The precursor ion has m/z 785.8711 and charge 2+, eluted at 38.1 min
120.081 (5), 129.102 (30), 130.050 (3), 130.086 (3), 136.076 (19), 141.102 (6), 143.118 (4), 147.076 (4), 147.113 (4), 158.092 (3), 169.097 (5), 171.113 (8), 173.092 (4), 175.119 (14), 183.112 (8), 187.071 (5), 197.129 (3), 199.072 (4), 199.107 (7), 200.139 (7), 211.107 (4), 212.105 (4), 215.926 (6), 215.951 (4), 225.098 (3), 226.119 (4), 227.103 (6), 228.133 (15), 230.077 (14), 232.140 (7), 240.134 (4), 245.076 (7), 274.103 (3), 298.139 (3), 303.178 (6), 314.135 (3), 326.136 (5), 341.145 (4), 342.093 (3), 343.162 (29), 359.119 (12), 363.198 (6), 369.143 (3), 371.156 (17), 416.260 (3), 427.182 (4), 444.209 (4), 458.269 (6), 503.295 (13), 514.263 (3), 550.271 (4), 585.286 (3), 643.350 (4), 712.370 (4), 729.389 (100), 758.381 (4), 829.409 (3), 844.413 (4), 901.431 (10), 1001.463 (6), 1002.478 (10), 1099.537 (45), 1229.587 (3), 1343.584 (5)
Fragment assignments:
mz,ion
158.092,y(1)-17
171.113,internal-PT-28
175.119,y(1)
199.107,internal-PT
200.139,a(2)
211.107,b(2)-17
227.103,internal-EP
228.133,b(2)
230.077,internal-ND
232.140,y(2)
245.076,internal-DE
274.103,internal-TGD
303.178,y(3)
314.135,internal-PES
326.136,b(3)-17
343.162,b(3)
359.119,internal-NDE
371.156,internal-PTGD
416.260,y(4)
503.295,y(5)
550.271,y(11)^2
712.370,y(7)-17
729.389,y(7)
844.413,y(8)
901.431,y(9)
1002.478,y(10)
1099.537,y(11)
Matches:
#1 INDEPTGDPESLAGR, probability 99%
Modified residues: none
Elemental formula: C64H103N19O27
Calculated monoisotopic mass: 1569.7271 Da
Error: +0.4 ppm
Share of listed intensity explained: 65%
Backbone bonds with an ion: 12 of 14
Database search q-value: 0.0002
Order not fixed by the main ion series: I1-N2, P9-E10

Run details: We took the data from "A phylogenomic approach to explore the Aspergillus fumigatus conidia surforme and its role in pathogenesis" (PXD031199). Conditions of this sample: material: conidial surface peptides (trypsin shaving); medium: potato dextrose agar. Proteins were subjected to digestion with trypsin. Run on Q Exactive HF.